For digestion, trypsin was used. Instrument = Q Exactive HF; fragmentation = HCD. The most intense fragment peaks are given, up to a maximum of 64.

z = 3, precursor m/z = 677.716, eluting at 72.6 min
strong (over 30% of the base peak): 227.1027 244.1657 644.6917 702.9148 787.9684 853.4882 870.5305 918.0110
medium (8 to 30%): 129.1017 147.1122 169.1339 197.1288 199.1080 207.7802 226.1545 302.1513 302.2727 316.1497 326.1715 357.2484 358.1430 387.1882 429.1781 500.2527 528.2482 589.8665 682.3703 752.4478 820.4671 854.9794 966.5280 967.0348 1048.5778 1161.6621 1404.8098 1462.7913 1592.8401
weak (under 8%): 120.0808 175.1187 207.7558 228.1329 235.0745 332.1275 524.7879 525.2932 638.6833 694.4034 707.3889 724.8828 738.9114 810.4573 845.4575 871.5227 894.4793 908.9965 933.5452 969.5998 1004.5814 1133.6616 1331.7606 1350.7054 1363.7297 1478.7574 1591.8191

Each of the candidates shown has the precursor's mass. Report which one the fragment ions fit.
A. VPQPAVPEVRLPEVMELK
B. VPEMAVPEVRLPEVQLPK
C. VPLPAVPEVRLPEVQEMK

B

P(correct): 99%
Fragment annotation: y1-H2O (129.1017) | y1 (147.1122) | a2 (169.1339) | b2 (197.1288) | int. PE-CO (199.1080) | y2-H2O (226.1545) | int. PE (227.1027) | int. VQ (228.1329) | y2 (244.1657) | int. MAV (302.1513) | b3 (326.1715) | int. EMA (332.1275) | y3 (357.2484) | int. PEM (358.1430) | int. PEMA (429.1781) | a5 (500.2527) | b5 (528.2482) | y10^2+ (589.8665) | y17^3+ (644.6917) | y12-NH3^2+ (694.4034) | y12^2+ (702.9148) | y13^2+ (752.4478) | y14^2+ (787.9684) | y15^2+ (853.4882) | b16^2+ (894.4793) | y16-H2O^2+ (908.9965) | y16^2+ (918.0110) | y17^2+ (966.5280) | y17^2+ isotope (967.0348) | y12 (1404.8098)